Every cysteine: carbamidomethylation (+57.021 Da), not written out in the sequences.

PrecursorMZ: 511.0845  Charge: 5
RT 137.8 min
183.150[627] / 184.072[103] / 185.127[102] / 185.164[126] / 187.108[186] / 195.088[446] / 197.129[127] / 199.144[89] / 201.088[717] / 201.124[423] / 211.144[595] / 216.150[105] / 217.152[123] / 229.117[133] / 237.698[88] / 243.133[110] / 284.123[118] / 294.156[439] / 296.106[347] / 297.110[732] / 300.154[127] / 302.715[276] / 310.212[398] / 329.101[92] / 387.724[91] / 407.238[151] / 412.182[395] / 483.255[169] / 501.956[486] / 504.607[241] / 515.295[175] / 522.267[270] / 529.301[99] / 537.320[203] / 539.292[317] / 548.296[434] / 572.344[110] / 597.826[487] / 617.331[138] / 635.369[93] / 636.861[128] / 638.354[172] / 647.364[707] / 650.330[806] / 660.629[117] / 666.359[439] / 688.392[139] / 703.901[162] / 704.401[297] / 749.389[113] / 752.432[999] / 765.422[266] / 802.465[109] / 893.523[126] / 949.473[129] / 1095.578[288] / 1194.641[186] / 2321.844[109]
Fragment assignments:
| m/z | ion |
|---|---|
| 537.320 | y4 |
| 666.359 | y5 +E |
| 765.422 | y6 +V |
| 893.523 | y7 +K |
| 1095.578 | y9 +SD |
| 548.296 | y9(2+) |
| 1194.641 | y10 +V |
| 597.826 | y10(2+) |
| 647.364 | y11(2+) +V |
| 703.901 | y12(2+) +L |
| 752.432 | y13(2+) +P |
| 501.956 | y13(3+) |
| 195.088 | b2 +GH |
| 294.156 | b3 +V |
| 407.238 | b4 +I |
| 522.267 | b5 +D |
| 650.330 | b6 +Q |
| 749.389 | b7 +V |
| 949.473 | b9 +AE |
| 539.292 | y9-H2O(2+) |
| 638.354 | y11-H2O(2+) |
| 183.150 | int. PL-CO |
| 187.108 | int. VS |
| 197.129 | int. VP |
| 199.144 | int. VV |
| 201.088 | int. AE |
| 201.124 | int. ID-CO |
| 211.144 | int. PL |
| 229.117 | int. ID |
| 300.154 | int. VAE |
| 310.212 | int. VPL |
Proposed sequence: GHVIDQVAEVPLVVSDKVESFRK - firm
Modifications: none | Calculated monoisotopic mass: 2550.3806 Da | Error: +2.2 ppm | Explained intensity: 70% | Bonds covered: 16 of 22 | Organism: Caenorhabditis elegans | Precursor neutral mass: 2550.386 Da

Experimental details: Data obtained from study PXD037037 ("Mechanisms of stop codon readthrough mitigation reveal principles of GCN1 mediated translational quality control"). The study covers Caenorhabditis elegans and Homo sapiens. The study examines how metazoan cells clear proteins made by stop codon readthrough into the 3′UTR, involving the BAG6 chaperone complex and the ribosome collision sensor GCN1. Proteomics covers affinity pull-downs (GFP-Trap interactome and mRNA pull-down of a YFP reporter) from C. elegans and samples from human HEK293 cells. Cleavage enzyme: trypsin. Fragmentation by HCD; spectra measured on Q Exactive HF.